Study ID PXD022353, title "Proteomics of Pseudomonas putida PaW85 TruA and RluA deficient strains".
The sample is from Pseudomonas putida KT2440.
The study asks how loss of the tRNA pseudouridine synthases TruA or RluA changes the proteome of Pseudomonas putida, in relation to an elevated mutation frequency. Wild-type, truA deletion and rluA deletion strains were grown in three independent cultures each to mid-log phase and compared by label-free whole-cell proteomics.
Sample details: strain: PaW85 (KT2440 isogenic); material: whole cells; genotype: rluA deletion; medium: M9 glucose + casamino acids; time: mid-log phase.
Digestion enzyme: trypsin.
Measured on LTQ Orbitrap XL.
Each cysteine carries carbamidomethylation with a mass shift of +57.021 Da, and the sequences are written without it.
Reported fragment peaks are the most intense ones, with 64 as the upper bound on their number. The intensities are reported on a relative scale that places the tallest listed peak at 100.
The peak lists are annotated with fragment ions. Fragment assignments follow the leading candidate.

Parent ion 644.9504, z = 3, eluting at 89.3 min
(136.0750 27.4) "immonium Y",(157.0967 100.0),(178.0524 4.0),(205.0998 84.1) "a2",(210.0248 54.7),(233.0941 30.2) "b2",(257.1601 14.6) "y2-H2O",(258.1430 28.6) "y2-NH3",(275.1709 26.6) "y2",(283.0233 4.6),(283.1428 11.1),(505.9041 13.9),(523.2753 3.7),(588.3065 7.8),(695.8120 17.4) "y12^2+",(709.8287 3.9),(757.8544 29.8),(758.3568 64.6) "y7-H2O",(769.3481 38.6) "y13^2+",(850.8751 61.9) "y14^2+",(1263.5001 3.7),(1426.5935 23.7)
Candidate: TMYFNDDNRESGIDQK, 0.90
PTMs: none
Theoretical neutral mass: 1931.8320 Da
Intensity explained: 60%
From protein: Outer-membrane porin E (oprE, Q88R99)
Residues: 36-51
Species: Pseudomonas putida
Neutral mass: 1931.829 Da